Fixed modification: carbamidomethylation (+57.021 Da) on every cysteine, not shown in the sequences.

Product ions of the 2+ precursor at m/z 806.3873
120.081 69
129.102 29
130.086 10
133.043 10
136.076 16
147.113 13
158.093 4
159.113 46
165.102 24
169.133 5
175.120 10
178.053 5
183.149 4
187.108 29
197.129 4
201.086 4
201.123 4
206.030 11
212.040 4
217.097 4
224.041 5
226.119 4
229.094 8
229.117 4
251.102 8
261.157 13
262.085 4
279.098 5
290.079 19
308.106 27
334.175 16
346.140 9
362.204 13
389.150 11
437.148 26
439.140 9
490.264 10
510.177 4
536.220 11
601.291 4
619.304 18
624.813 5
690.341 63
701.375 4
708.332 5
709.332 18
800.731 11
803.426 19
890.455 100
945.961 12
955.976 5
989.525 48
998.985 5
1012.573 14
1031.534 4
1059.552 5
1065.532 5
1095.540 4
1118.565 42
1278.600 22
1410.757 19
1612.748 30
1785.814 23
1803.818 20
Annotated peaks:
Imm-F: 120.08
y1-H2O: 129.10
y1-NH3: 130.09
Imm-C(cam): 133.04
y1: 147.11
a2: 159.11
b2: 187.11
internal AE: 201.09
internal SI: 201.12
internal EV: 229.12
y2: 261.16
internal CE-CO: 262.09
internal CE: 290.08
internal FC: 308.11
b3: 334.18
y3: 362.20
internal CEV: 389.15
internal FCE: 437.15
y4: 490.26
internal VFCE: 536.22
y5-H2O: 601.29
y5: 619.30
y6: 690.34
y7: 803.43
y8: 890.46
y9: 989.53
y10: 1118.57
y11: 1278.60
ID: SVFCEVSIAEQTNK
Reliability: 0.99
Mods: only the fixed ones
Precursor error: -0.6 ppm
Backbone bonds with an ion: 12 of 13
From protein: Uncharacterized protein (NEMVEDRAFT_v1g239955, A7RQE8)
Location: 458-471
Species: Nematostella vectensis
Observed mass: 1610.760 Da
Residues the ladder does not order: S1-V2

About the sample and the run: The sample was sourced from Nematostella vectensis. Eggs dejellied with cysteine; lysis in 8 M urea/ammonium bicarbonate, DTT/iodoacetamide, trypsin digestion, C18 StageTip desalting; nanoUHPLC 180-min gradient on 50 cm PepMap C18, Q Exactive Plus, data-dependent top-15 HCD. Protease for the digest: trypsin. These are deconvoluted peaks, so an ion of higher charge, the precursor included, can appear at its 1+ m/z.